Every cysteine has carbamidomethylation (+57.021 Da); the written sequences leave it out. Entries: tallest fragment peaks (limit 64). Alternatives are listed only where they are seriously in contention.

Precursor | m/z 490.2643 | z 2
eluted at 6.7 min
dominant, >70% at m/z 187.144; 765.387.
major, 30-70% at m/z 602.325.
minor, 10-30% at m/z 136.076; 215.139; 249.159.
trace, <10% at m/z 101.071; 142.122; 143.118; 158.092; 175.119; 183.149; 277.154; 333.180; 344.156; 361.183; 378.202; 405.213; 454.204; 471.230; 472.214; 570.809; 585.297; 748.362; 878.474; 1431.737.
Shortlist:
  TLYIQGER, 99%
Chemical formula: C43H70N12O14
Calculated monoisotopic mass: 978.5134 Da
Mass error: +0.6 ppm
Intensity explained: 97%
Neutral mass: 978.514 Da
Order taken from the database: I4-Q5, G6-E7
Matched peaks: 175.12 y1, 361.18 y3, 602.33 y5, 765.39 y6, 878.47 y7, 215.14 b2, 378.20 b3, 158.09 y1-NH3, 344.16 y3-NH3, 471.23 y4-H2O, 472.21 y4-NH3, 585.30 y5-NH3, 748.36 y6-NH3, 187.14 a2, 249.16 internal LY-CO, 277.15 internal LY, 405.21 internal YIQ, 101.07 Imm-Q, 136.08 Imm-Y

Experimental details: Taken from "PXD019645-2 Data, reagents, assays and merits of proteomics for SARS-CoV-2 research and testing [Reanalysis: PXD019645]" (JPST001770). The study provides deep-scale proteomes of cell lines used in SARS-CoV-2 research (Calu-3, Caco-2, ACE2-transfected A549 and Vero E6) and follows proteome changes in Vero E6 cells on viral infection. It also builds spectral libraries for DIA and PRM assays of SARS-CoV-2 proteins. Digestion enzyme: trypsin. Instrument for these spectra: Orbitrap Fusion Lumos.